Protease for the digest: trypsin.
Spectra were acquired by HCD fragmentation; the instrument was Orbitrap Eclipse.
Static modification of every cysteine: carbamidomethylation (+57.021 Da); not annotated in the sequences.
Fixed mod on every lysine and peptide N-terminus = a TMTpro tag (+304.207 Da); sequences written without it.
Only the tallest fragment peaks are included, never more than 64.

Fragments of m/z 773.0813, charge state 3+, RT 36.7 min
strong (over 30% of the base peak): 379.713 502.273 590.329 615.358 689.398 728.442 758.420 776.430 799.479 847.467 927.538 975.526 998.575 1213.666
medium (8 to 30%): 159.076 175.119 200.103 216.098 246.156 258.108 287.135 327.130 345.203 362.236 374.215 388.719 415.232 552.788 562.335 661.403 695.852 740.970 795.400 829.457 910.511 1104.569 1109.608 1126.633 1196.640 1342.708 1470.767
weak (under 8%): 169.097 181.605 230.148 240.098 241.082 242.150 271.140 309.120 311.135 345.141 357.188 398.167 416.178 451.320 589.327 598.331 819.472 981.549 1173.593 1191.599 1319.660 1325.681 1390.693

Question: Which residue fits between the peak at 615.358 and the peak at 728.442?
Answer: Gap: 113.084 | Match: leucine or isoleucine (L/I) | Residue mass: 113.084

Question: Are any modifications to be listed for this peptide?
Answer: No, none to report.

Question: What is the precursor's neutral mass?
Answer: Multiplying (m/z − 1.00728) by 3 gives a neutral mass of 2316.222 Da.

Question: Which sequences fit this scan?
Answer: {"GPMVSAQESQAQAILQQAR": "99%"}

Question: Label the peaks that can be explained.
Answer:
590.329  b_3
689.398  b_4
998.575  y_9
927.538  y_8
799.479  y_7
615.358  y_5
847.467  b_6
776.430  b_5
1213.666  y_11
728.442  y_6
975.526  b_7
502.273  y_4
758.420  b_5-18
362.236  b_1
1126.633  y_10
1104.569  b_8
1342.708  y_12
200.103  int AQ
661.403  a_4
374.215  y_3
258.108  int QE
829.457  b_6-18
175.119  y_1
562.335  a_3
327.130  int QES-18
910.511  y_8-17
1109.608  y_10-17
216.098  int SQ
287.135  int SAQ
246.156  y_2
1196.640  y_11-17
159.076  int SA
1470.767  y_13
1191.599  b_9
819.472  a_6
416.178  int SAQE
271.140  int AQA
357.188  y_3-17
1319.660  b_10
242.150  int LQ
240.098  int QE-18
1173.593  b_9-18
598.331  y_5-17
345.141  int QES
1325.681  y_12-17
1390.693  b_11
981.549  y_9-17